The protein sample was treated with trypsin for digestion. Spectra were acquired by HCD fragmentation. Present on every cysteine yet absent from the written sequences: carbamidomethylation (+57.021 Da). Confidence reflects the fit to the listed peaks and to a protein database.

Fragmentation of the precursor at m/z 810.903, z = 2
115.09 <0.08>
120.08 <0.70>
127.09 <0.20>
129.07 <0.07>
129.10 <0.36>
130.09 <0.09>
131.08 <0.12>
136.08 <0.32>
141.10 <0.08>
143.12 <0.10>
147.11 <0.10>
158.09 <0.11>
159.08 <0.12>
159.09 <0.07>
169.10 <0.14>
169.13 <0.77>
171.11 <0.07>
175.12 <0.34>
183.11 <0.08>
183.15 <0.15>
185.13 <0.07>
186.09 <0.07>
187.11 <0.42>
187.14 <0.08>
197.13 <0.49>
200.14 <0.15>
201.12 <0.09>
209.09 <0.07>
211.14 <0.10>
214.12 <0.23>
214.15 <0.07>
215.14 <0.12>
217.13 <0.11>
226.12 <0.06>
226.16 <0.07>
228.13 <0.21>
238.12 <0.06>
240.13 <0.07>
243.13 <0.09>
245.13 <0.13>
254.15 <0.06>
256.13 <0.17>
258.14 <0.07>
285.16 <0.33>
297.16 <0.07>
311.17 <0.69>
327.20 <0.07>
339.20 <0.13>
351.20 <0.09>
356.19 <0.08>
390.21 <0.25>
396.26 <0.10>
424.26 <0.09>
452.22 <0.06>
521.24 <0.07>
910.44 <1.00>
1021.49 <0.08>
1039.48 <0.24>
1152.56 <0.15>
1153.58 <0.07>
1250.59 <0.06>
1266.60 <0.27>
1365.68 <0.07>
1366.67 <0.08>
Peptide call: SAPVNLEPFFESAGR
ID confidence: 0.99
Modifications: none
Chemical formula: C73H109N19O23
Calculated monoisotopic mass: 1619.7944 Da
Backbone bonds with an ion: 8 of 14
Observed mass: 1619.791 Da
Residues the ladder does not order: S1-A2, P8-E11, S12-G14
Ions assigned: {"910.44": "y(8)", "120.08": "F immonium", "311.17": "int(PVN)", "175.12": "y(1)", "1266.60": "y(11)", "390.21": "y(4)", "1039.48": "y(9)", "228.13": "a(3)", "256.13": "b(3)", "1152.56": "y(10)", "131.08": "a(2)", "159.08": "b(2)", "158.09": "y(1)-NH3", "424.26": "int(PVNL)", "1366.67": "y(12) iso1", "1365.68": "y(12)", "327.20": "int(VNL)", "238.12": "b(3)-H2O", "452.22": "b(5)-NH3"}